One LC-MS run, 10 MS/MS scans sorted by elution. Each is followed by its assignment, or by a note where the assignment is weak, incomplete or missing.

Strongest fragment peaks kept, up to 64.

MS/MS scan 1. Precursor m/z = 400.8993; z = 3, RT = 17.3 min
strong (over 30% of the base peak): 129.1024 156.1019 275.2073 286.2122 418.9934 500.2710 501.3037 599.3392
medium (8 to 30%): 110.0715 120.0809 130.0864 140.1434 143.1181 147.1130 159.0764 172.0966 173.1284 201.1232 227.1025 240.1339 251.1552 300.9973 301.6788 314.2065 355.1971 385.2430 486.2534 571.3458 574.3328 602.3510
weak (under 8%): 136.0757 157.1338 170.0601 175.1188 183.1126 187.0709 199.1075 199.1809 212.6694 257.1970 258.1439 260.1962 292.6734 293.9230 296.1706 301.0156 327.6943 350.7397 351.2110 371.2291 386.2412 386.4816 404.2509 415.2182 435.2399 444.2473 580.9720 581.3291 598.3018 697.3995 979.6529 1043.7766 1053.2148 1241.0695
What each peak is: {"147.1130": "y1 +K", "275.2073": "y2 +K", "404.2509": "y3 +E", "501.3037": "y4 +P", "251.1552": "y4^2+", "602.3510": "y5 +T", "301.6788": "y5^2+", "351.2110": "y6^2+ +V", "444.2473": "y8^2+ +AD", "314.2065": "b2 +K[Lactyl]L", "385.2430": "b3 +A", "500.2710": "b4 +D", "599.3392": "b5 +V", "129.1024": "y1-18", "130.0864": "y1-17", "257.1970": "y2-18", "386.2412": "y3-18", "292.6734": "y5-18^2+", "435.2399": "y8-18^2+", "581.3291": "b5-18", "173.1284": "a1", "286.2122": "a2", "571.3458": "a5", "159.0764": "int(AD-28)", "183.1126": "int(VT-18)", "187.0709": "int(AD)", "199.1075": "int(TP)", "201.1232": "int(VT)", "227.1025": "int(PE)", "240.1339": "int(EK-18)", "258.1439": "int(EK)", "355.1971": "int(PEK)"}
What it could be:
#1 K[Lactyl]LADVTPEKK [fairly confident]

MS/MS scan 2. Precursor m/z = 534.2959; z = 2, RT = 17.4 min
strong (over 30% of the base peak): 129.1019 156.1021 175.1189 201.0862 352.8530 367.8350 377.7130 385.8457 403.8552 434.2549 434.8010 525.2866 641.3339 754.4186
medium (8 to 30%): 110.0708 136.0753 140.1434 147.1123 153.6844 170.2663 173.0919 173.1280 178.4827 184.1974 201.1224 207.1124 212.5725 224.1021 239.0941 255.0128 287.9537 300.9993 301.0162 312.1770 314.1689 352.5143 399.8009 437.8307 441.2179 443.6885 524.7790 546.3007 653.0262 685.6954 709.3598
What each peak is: {"175.1189": "y1 +R", "312.1770": "y2 +H", "441.2179": "y3 +E", "641.3339": "y4 +K[Lactyl]", "754.4186": "y5 +L", "377.7130": "y5^2+", "434.2549": "y6^2+ +I", "201.0862": "b2 +EA", "314.1689": "b3 +I", "173.0919": "a2", "525.2866": "parent-18^2+", "110.0708": "immonium H"}
What it could be:
#1 EAILK[Lactyl]EHR [fairly confident]

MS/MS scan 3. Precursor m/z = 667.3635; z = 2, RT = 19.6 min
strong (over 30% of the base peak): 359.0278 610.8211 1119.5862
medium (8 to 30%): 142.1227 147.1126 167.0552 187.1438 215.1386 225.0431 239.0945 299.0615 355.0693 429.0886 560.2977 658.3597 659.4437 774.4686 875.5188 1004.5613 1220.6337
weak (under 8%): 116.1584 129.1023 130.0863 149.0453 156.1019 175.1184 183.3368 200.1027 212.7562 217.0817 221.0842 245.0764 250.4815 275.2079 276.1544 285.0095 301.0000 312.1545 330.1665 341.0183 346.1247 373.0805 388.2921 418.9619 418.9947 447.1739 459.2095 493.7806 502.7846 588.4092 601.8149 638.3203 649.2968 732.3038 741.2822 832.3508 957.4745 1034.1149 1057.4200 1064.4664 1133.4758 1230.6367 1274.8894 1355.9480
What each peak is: {"147.1126": "y1 +K", "275.2079": "y2 +K", "388.2921": "y3 +L", "588.4092": "y4 +K[Lactyl]", "659.4437": "y5 +A", "774.4686": "y6 +D", "875.5188": "y7 +T", "1004.5613": "y8 +E", "502.7846": "y8^2+", "1119.5862": "y9 +D", "560.2977": "y9^2+", "1220.6337": "y10 +T", "610.8211": "y10^2+", "215.1386": "b2 +IT", "330.1665": "b3 +D", "459.2095": "b4 +E", "129.1023": "y1-18", "130.0863": "y1-17", "493.7806": "y8-18^2+", "601.8149": "y10-18^2+", "312.1545": "b3-18", "187.1438": "a2", "658.3597": "parent-18^2+", "217.0817": "int(TD)", "245.0764": "int(DE)", "346.1247": "int(TDE)", "447.1739": "int(TDET)"}
What it could be:
#1 ITDETDAK[Lactyl]LKK [fairly confident]

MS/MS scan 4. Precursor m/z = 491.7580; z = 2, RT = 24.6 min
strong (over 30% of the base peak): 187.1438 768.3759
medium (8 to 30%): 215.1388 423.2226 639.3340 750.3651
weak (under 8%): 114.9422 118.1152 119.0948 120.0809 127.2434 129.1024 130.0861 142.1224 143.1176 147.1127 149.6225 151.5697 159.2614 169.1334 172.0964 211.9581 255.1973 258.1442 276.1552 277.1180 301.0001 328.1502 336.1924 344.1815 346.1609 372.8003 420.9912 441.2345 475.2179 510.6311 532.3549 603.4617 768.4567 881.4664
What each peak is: {"147.1127": "y1 +K", "639.3340": "y4 +EYK[Lactyl]", "768.3759": "y5 +E", "881.4664": "y6 +L", "441.2345": "y6^2+", "215.1388": "b2 +TL", "344.1815": "b3 +E", "129.1024": "y1-18", "130.0861": "y1-17", "750.3651": "y5-18", "187.1438": "a2"}
What it could be:
#1 TLEEYK[Lactyl]K [fairly confident]

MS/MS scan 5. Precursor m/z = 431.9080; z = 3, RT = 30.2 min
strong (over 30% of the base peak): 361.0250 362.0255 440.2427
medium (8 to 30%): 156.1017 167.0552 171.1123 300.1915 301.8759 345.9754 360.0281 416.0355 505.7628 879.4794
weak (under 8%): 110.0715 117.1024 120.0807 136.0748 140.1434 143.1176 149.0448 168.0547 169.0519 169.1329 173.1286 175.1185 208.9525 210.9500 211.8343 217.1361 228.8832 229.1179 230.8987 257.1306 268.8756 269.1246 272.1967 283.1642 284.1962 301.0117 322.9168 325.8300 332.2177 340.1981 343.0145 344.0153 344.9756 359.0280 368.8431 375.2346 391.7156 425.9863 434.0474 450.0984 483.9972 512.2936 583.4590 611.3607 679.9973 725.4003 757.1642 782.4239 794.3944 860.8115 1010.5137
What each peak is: {"175.1185": "y1 +R", "375.2346": "y2 +K[Lactyl]", "611.3607": "y4 +VH", "725.4003": "y5 +N", "391.7156": "y6^2+ +G", "879.4794": "y7 +P", "440.2427": "y7^2+", "1010.5137": "y8 +M", "505.7628": "y8^2+", "171.1123": "b2 +IG", "284.1962": "b3 +I", "512.2936": "b5 +MP", "782.4239": "b8 +GNV", "143.1176": "a2", "269.1246": "int(PGN)", "110.0715": "immonium H"}
What it could be:
#1 IGIMPGNVHK[Lactyl]R [fairly confident]

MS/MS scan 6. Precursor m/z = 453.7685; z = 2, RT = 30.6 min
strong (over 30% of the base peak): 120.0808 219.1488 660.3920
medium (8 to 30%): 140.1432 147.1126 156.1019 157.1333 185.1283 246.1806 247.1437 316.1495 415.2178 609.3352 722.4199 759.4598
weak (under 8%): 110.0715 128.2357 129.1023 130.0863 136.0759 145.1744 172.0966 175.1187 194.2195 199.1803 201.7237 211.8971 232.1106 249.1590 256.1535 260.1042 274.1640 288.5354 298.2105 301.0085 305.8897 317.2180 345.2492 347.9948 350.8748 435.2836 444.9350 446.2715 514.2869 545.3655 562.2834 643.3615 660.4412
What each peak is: {"147.1126": "y1 +K", "246.1806": "y2 +V", "345.2492": "y3 +V", "545.3655": "y4 +K[Lactyl]", "660.3920": "y5 +D", "759.4598": "y6 +V", "247.1437": "b2 +FV", "562.2834": "b4 +DK[Lactyl]", "129.1023": "y1-18", "130.0863": "y1-17", "643.3615": "y5-17", "219.1488": "a2", "316.1495": "int(DK[Lactyl])", "415.2178": "int(VDK[Lactyl])", "514.2869": "int(VDK[Lactyl]V)", "120.0808": "immonium F"}
What it could be:
#1 FVDK[Lactyl]VVK [fairly confident]

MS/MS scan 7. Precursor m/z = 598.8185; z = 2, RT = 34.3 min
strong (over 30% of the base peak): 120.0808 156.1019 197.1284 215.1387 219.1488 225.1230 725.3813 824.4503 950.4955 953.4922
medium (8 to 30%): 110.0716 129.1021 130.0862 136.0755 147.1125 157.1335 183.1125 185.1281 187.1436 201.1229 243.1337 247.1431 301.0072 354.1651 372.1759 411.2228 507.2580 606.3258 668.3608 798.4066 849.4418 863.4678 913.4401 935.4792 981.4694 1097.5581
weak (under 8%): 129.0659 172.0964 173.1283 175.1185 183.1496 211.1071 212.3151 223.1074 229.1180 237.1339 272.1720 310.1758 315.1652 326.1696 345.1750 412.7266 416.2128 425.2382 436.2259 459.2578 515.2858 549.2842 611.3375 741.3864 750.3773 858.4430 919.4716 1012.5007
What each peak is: {"147.1125": "y1 +K", "436.2259": "y4 +TGM", "507.2580": "y5 +A", "606.3258": "y6 +V", "863.4678": "y8 +GK[Lactyl]", "950.4955": "y9 +S", "1097.5581": "y10 +F", "549.2842": "y10^2+", "247.1431": "b2 +VF", "129.1021": "y1-18", "130.0862": "y1-17", "219.1488": "a2", "345.1750": "int(SGK[Lactyl])", "120.0808": "immonium F"}
What it could be:
#1 VFSGK[Lactyl]VATGMK [fairly confident]

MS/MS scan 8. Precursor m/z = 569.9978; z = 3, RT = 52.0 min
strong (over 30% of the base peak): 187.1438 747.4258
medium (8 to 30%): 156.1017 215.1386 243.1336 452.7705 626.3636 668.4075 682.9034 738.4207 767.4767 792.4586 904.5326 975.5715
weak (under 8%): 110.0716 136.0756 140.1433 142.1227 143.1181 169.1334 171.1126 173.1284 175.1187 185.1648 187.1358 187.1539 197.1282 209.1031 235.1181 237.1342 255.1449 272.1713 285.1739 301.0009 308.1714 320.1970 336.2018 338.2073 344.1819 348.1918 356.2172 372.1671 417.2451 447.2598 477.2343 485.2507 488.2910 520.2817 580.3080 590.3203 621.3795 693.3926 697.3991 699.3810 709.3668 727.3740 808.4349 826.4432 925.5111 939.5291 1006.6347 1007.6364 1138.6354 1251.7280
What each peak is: {"175.1187": "y1 +R", "272.1713": "y2 +P", "285.1739": "y4^2+ +PK[Lactyl]", "668.4075": "y5 +V", "767.4767": "y6 +V", "904.5326": "y7 +H", "452.7705": "y7^2+", "975.5715": "y8 +A", "488.2910": "y8^2+", "1138.6354": "y9 +Y", "1251.7280": "y10 +L", "626.3636": "y10^2+", "682.9034": "y11^2+ +L", "747.4258": "y12^2+ +E", "215.1386": "b2 +TI", "344.1819": "b3 +E", "255.1449": "y2-17", "738.4207": "y12-18^2+", "197.1282": "b2-18", "187.1438": "a2", "209.1031": "int(AH)", "237.1342": "int(HV)", "243.1336": "int(IE)", "308.1714": "int(AHV)", "336.2018": "int(HVV)", "338.2073": "int(IEL-18)", "348.1918": "int(LYA)", "356.2172": "int(IEL)", "372.1671": "int(YAH)", "485.2507": "int(LYAH)", "110.0716": "immonium H", "136.0756": "immonium Y"}
What it could be:
#1 TIELLYAHVVPK[Lactyl]PR [leaning]

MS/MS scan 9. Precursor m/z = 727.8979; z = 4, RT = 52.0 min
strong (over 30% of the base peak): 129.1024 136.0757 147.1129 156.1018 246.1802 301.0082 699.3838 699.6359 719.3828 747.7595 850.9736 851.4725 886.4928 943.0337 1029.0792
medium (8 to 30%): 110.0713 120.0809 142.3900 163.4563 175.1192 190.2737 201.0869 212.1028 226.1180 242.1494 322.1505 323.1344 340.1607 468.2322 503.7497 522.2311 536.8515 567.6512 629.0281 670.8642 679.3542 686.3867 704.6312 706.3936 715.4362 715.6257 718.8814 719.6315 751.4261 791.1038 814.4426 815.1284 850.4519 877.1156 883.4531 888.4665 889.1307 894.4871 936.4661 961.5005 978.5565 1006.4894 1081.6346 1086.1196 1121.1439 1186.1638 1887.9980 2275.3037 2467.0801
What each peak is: {"147.1129": "y1 +K", "246.1802": "y2 +V", "715.4362": "y6", "751.4261": "y12^2+", "850.9736": "y14^2+ +AQ", "567.6512": "y14^3+", "886.4928": "y15^2+ +A", "943.0337": "y16^2+ +I", "629.0281": "y16^3+", "978.5565": "y17^2+ +A", "1029.0792": "y18^2+ +T", "686.3867": "y18^3+", "1121.1439": "y20^2+ +AL", "747.7595": "y20^3+", "699.3838": "y25^4+", "212.1028": "b2 +NP", "340.1607": "b3 +Q", "888.4665": "b24^3+", "129.1024": "y1-18", "322.1505": "b3-18", "323.1344": "b3-17", "522.2311": "b5-17", "1006.4894": "b10-18", "201.0869": "int(AE)", "226.1180": "int(PQ)", "242.1494": "int(LQ)", "110.0713": "immonium H", "699.6359": "y25^4+ M+1", "851.4725": "y14^2+ M+1"}
What it could be:
#1 NPQQAEALTAIAAQHK[Lactyl]NVHVLQIDVK [leaning]

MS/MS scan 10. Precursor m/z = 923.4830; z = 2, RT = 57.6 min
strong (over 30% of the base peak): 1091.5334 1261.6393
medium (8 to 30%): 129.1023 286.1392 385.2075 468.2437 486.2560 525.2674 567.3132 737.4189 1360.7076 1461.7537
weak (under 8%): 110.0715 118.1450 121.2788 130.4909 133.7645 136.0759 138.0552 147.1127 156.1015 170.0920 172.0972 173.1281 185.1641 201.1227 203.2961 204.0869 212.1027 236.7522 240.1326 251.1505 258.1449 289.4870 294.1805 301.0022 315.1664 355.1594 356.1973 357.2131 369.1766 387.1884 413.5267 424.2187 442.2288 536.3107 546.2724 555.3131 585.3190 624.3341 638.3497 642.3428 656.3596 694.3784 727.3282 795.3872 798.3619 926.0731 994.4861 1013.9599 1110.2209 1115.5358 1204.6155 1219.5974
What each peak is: {"147.1127": "y1 +K", "294.1805": "y2 +F", "694.3784": "y5 +EK[Lactyl]A", "994.4861": "y8 +NGE", "1091.5334": "y9 +P", "546.2724": "y9^2+", "1204.6155": "y10 +L", "1261.6393": "y11 +G", "1360.7076": "y12 +V", "1461.7537": "y13 +T", "286.1392": "b3 +GDL", "385.2075": "b4 +V", "486.2560": "b5 +T", "585.3190": "b6 +V", "642.3428": "b7 +G", "129.1023": "y1-18", "468.2437": "b5-18", "567.3132": "b6-18", "624.3341": "b7-18", "737.4189": "b8-18", "258.1449": "a3", "357.2131": "a4", "173.1281": "int(VT-28)", "201.1227": "int(VT)", "212.1027": "int(PN)", "727.3282": "int(PNGEEK[Lactyl])"}
What it could be:
#1 GDLVTVGLPNGEEK[Lactyl]AFK [fairly confident]

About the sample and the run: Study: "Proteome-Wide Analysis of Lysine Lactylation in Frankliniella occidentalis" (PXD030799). Taxonomy: Frankliniella sp. BIOUG14947-G11. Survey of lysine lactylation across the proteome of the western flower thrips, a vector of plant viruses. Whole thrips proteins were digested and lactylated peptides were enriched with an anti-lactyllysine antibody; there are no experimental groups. Whole thrips ground in liquid nitrogen, urea lysis, TCA precipitation, trypsin digestion, anti-L-lactyllysine antibody immunoaffinity enrichment; nanoLC reversed-phase C18, 60 min gradient, Orbitrap data-dependent MS/MS (HCD). Sample conditions: material: whole insect; extract: anti-lactyllysine immunoaffinity enrichment. Enzyme used for proteolysis: trypsin. These are HCD spectra acquired on Q Exactive HF.